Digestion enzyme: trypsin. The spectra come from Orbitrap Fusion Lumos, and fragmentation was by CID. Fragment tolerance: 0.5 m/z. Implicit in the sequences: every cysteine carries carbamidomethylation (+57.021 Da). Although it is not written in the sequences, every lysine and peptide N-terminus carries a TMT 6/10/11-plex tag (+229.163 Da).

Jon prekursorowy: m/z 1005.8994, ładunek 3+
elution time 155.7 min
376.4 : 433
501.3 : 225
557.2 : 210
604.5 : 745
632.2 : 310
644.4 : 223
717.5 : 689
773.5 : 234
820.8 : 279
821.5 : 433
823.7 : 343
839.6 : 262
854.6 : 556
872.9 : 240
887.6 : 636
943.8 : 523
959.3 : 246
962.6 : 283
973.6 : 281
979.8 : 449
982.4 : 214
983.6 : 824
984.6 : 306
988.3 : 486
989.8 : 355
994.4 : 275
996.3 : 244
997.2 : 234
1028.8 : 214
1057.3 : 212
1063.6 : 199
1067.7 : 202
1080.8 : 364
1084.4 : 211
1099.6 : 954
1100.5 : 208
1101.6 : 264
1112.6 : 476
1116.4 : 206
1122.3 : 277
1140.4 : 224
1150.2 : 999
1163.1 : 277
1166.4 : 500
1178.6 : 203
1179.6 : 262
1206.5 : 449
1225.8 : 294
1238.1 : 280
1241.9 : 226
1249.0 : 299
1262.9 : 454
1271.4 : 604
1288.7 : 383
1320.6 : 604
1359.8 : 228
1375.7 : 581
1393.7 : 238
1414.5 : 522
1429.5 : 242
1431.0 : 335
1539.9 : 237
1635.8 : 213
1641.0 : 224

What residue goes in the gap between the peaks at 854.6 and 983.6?
The separation is 129.0, consistent with glutamate (E) at residue mass 129.0.

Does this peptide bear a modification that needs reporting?
Nope.

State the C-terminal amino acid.
That is lysine (K).

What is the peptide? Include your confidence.
1. AVLMENIVYLTNSLELEHIEVK - secure

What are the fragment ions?
376.4: y1, 604.5: y3, 644.4: b4, 717.5: y4, 773.5: b5, 839.6: b13^2, 854.6: y5, 872.9: y20^3, 887.6: b6, 959.3: y14^2, 983.6: y6, 984.6: y6 M+1, 1099.6: b8, 1100.5: b8 M+1, 1122.3: y17^2, 1150.2: b18^2, 1206.5: b19^2, 1225.8: y8, 1262.9: b9, 1271.4: b20^2, 1320.6: b21^2, 1375.7: b10, 1539.9: y11, 1641.0: y12